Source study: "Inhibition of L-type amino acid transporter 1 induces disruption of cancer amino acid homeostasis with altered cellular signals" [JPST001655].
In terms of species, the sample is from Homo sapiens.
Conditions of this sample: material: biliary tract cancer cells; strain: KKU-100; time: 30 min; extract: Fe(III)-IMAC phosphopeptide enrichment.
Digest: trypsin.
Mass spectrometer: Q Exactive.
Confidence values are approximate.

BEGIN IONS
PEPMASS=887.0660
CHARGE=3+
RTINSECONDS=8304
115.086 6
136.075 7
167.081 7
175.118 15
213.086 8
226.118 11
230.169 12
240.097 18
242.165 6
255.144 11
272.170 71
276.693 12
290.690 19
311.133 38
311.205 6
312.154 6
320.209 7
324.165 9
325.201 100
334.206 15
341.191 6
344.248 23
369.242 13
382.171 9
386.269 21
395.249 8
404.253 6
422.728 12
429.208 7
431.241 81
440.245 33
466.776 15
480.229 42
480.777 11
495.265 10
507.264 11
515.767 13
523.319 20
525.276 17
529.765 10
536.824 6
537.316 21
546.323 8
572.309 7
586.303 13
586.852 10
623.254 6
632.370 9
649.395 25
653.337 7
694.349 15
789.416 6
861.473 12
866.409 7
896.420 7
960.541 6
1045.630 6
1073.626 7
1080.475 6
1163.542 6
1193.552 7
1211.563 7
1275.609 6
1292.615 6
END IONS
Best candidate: no peptide assigned